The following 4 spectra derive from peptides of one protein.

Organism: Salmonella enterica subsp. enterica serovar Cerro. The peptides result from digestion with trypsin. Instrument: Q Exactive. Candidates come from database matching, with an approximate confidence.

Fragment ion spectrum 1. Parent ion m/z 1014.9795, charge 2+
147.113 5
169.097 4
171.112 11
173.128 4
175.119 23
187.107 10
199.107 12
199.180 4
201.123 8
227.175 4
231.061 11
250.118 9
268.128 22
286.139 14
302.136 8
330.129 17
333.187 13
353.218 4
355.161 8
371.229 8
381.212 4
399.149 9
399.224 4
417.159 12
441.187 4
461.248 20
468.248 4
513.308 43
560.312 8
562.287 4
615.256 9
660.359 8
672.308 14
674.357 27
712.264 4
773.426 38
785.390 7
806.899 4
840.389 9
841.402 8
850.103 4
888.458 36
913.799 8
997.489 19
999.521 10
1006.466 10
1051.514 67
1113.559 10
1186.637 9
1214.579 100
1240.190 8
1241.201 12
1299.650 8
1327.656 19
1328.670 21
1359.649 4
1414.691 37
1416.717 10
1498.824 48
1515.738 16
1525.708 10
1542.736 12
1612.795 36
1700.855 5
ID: DDVSPTSLYYDVNVQGTR, probability 99%
Annotated peaks:
147.113 5 unknown
169.097 4 int VS-H2O
171.112 11 int PT-CO
173.128 4 int SL-CO
175.119 23 y1
187.107 10 int VS
199.107 12 int PT
199.180 4 unknown
201.123 8 int SL
227.175 4 unknown
231.061 11 b2
250.118 9 unknown
268.128 22 int SPT-H2O
286.139 14 int SPT
302.136 8 a3
330.129 17 b3
333.187 13 y3
353.218 4 unknown
355.161 8 unknown
371.229 8 unknown
381.212 4 unknown
399.149 9 b4-H2O
399.224 4 int PTSL
417.159 12 b4
441.187 4 unknown
461.248 20 y4
468.248 4 unknown
513.308 43 unknown
560.312 8 y5
562.287 4 int PTSLY
615.256 9 b6
660.359 8 unknown
672.308 14 unknown
674.357 27 y6
712.264 4 unknown
773.426 38 y7
785.390 7 unknown
806.899 4 y14 2+
840.389 9 unknown
841.402 8 y15-H2O 2+
850.103 4 unknown
888.458 36 y8
913.799 8 unknown
997.489 19 unknown
999.521 10 unknown
1006.466 10 parent-NH3 2+
1051.514 67 y9
1113.559 10 unknown
1186.637 9 unknown
1214.579 100 y10
1240.190 8 unknown
1241.201 12 unknown
1299.650 8 unknown
1327.656 19 y11
1328.670 21 y11 13C
1359.649 4 unknown
1414.691 37 y12
1416.717 10 unknown
1498.824 48 unknown
1515.738 16 y13
1525.708 10 unknown
1542.736 12 unknown
1612.795 36 y14
1700.855 5 unknown

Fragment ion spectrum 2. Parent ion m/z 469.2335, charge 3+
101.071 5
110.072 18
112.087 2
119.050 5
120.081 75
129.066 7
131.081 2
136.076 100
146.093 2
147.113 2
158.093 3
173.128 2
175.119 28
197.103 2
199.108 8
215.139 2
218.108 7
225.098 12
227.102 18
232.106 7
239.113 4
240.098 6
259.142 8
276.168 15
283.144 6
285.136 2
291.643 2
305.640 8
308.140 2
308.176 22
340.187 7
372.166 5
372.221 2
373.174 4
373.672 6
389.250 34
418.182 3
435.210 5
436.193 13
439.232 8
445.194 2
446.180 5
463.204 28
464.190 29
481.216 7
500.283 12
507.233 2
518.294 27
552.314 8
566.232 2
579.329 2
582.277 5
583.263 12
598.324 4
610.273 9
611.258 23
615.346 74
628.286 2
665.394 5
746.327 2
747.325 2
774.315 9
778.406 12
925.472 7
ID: QQSHFYPEITR, probability 99%
Annotated peaks:
101.071 5 a1
110.072 18 immonium H
112.087 2 immonium R-NH3
119.050 5 unknown
120.081 75 immonium F
129.066 7 unknown
131.081 2 unknown
136.076 100 immonium Y
146.093 2 unknown
147.113 2 unknown
158.093 3 y1-NH3
173.128 2 unknown
175.119 28 y1
197.103 2 int SH-CO
199.108 8 int PE-CO
215.139 2 int IT
218.108 7 unknown
225.098 12 int SH
227.102 18 int PE
232.106 7 b4-H2O 2+
239.113 4 b2-H2O
240.098 6 b2-NH3
259.142 8 y2-NH3
276.168 15 y2
283.144 6 unknown
285.136 2 int HF
291.643 2 unknown
305.640 8 b5-H2O 2+
308.140 2 unknown
308.176 22 y5 2+
340.187 7 int PEI
372.166 5 int SHF
372.221 2 y3-NH3
373.174 4 unknown
373.672 6 unknown
389.250 34 y3
418.182 3 unknown
435.210 5 unknown
436.193 13 b7-NH3 2+
439.232 8 unknown
445.194 2 unknown
446.180 5 unknown
463.204 28 b4-H2O
464.190 29 b4-NH3
481.216 7 b4
500.283 12 y4-H2O
507.233 2 unknown
518.294 27 y4
552.314 8 unknown
566.232 2 unknown
579.329 2 unknown
582.277 5 unknown
583.263 12 unknown
598.324 4 y5-NH3
610.273 9 b5-H2O
611.258 23 b5-NH3
615.346 74 y5
628.286 2 b5
665.394 5 unknown
746.327 2 unknown
747.325 2 unknown
774.315 9 b6-NH3
778.406 12 y6
925.472 7 y7

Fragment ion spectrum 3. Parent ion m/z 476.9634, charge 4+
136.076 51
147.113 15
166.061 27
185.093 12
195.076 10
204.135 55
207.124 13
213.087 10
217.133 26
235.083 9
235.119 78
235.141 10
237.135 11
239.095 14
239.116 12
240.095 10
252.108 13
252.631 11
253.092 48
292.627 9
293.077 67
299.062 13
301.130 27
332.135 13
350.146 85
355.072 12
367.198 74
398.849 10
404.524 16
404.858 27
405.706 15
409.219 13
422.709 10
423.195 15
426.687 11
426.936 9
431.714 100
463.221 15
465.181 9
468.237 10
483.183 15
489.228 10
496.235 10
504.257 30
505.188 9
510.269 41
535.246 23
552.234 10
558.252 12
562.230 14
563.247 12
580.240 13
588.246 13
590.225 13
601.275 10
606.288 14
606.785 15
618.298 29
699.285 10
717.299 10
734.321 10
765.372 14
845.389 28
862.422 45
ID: NPDETHPHDPFNHYGK, probability 99%
Annotated peaks:
136.076 51 immonium Y
147.113 15 y1
166.061 27 unknown
185.093 12 unknown
195.076 10 b2-NH3
204.135 55 y2
207.124 13 unknown
213.087 10 unknown
217.133 26 unknown
235.083 9 unknown
235.119 78 unknown
235.141 10 unknown
237.135 11 unknown
239.095 14 unknown
239.116 12 unknown
240.095 10 unknown
252.108 13 unknown
252.631 11 y4 2+
253.092 48 unknown
292.627 9 unknown
293.077 67 unknown
299.062 13 unknown
301.130 27 unknown
332.135 13 unknown
350.146 85 int PHD
355.072 12 unknown
367.198 74 y3
398.849 10 unknown
404.524 16 y10 3+
404.858 27 unknown
405.706 15 unknown
409.219 13 unknown
422.709 10 unknown
423.195 15 unknown
426.687 11 unknown
426.936 9 unknown
431.714 100 y7 2+
463.221 15 unknown
465.181 9 unknown
468.237 10 unknown
483.183 15 int DETH
489.228 10 y8 2+
496.235 10 unknown
504.257 30 y4
505.188 9 unknown
510.269 41 unknown
535.246 23 unknown
552.234 10 unknown
558.252 12 unknown
562.230 14 b10-NH3 2+
563.247 12 unknown
580.240 13 int PDETH
588.246 13 unknown
590.225 13 unknown
601.275 10 y5-NH3
606.288 14 y10 2+
606.785 15 y10 2+ 13C
618.298 29 y5
699.285 10 unknown
717.299 10 unknown
734.321 10 unknown
765.372 14 y6
845.389 28 y7-NH3
862.422 45 y7

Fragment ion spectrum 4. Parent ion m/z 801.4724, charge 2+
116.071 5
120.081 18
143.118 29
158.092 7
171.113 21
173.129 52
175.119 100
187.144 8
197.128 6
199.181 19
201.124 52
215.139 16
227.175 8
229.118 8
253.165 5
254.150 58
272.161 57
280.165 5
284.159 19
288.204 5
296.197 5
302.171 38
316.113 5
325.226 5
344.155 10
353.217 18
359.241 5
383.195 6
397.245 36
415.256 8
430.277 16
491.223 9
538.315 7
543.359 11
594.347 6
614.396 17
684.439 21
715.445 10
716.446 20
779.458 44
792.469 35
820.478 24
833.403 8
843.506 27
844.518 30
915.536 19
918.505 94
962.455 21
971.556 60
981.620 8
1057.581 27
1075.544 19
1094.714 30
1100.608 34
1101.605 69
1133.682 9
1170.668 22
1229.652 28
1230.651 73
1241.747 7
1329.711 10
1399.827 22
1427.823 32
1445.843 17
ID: SLTIIRPTVIFGER, probability 99%
Annotated peaks:
116.071 5 unknown
120.081 18 immonium F
143.118 29 unknown
158.092 7 y1-NH3
171.113 21 unknown
173.129 52 a2
175.119 100 y1
187.144 8 int LT-CO
197.128 6 int LT-H2O
199.181 19 int II-CO
201.124 52 b2
215.139 16 int LT
227.175 8 int II
229.118 8 unknown
253.165 5 unknown
254.150 58 unknown
272.161 57 unknown
280.165 5 unknown
284.159 19 b3-H2O
288.204 5 unknown
296.197 5 unknown
302.171 38 b3
316.113 5 unknown
325.226 5 unknown
344.155 10 y3-NH3
353.217 18 unknown
359.241 5 unknown
383.195 6 unknown
397.245 36 b4-H2O
415.256 8 b4
430.277 16 unknown
491.223 9 y4-NH3
538.315 7 unknown
543.359 11 unknown
594.347 6 y10 2+
614.396 17 unknown
684.439 21 b6
715.445 10 unknown
716.446 20 unknown
779.458 44 unknown
792.469 35 parent-H2O 2+
820.478 24 unknown
833.403 8 unknown
843.506 27 unknown
844.518 30 unknown
915.536 19 unknown
918.505 94 y8
962.455 21 unknown
971.556 60 unknown
981.620 8 b9
1057.581 27 y9-NH3
1075.544 19 unknown
1094.714 30 unknown
1100.608 34 unknown
1101.605 69 unknown
1133.682 9 unknown
1170.668 22 y10-NH3
1229.652 28 unknown
1230.651 73 unknown
1241.747 7 b11
1329.711 10 unknown
1399.827 22 a13
1427.823 32 b13
1445.843 17 unknown

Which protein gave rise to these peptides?
NAD-dependent epimerase/dehydratase family protein (A6E75_09010, A0A2T9Q355).

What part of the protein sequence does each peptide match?
QQSHFYPEITR (34-44), DDVSPTSLYYDVNVQGTR (73-90), NPDETHPHDPFNHYGK (119-134), SLTIIRPTVIFGER (155-168).

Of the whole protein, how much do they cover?
59 out of 331 residues (18%).